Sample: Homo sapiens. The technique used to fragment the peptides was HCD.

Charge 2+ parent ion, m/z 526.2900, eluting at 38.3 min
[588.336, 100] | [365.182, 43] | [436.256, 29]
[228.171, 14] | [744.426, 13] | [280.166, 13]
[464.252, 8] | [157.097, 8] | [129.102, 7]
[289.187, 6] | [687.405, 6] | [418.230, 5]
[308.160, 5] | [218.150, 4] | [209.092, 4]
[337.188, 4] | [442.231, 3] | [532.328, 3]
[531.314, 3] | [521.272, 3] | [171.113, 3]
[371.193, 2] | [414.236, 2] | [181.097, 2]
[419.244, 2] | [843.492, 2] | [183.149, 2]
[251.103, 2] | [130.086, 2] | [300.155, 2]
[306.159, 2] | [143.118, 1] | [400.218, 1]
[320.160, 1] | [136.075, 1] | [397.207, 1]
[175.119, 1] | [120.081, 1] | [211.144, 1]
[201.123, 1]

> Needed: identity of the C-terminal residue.
K = lysine.

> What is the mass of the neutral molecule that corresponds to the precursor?
1050.565 Da, calculated as (m/z − 1.00728) × 2.

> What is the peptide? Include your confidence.
(-17.03)-QPVGVGLEAAK - very high, 99%

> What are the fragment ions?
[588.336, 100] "y6" | [365.182, 43] "b4" | [436.256, 29] "a5"
[228.171, 14] "none" | [744.426, 13] "y8" | [280.166, 13] "a3"
[464.252, 8] "b5" | [157.097, 8] "internal VG" | [129.102, 7] "y1-H2O"
[289.187, 6] "y3" | [687.405, 6] "y7" | [418.230, 5] "y4"
[308.160, 5] "b3" | [218.150, 4] "y2" | [209.092, 4] "b2"
[337.188, 4] "a4" | [442.231, 3] "none" | [532.328, 3] "none"
[531.314, 3] "y5" | [521.272, 3] "b6" | [171.113, 3] "internal GL"
[371.193, 2] "internal GLEA" | [414.236, 2] "none" | [181.097, 2] "a2"
[419.244, 2] "none" | [843.492, 2] "y9" | [183.149, 2] "none"
[251.103, 2] "none" | [130.086, 2] "y1-NH3" | [300.155, 2] "internal GLE"
[306.159, 2] "none" | [143.118, 1] "internal GL-CO" | [400.218, 1] "y4-H2O"
[320.160, 1] "none" | [136.075, 1] "none" | [397.207, 1] "none"
[175.119, 1] "none" | [120.081, 1] "none" | [211.144, 1] "none"
[201.123, 1] "y2-NH3"

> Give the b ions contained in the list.
b2, b3, b4, b5 and b6.

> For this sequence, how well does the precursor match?
By calculation the m/z is 526.2928, which means an error of -5.2 ppm.

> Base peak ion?
m/z 588.336 is y6: the last 6 residues (GLEAAK), charge 1+.

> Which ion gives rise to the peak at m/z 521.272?
The peak at m/z 521.272 comes from b6, that is, the first 6 residues (QPVGVG), charge 1+.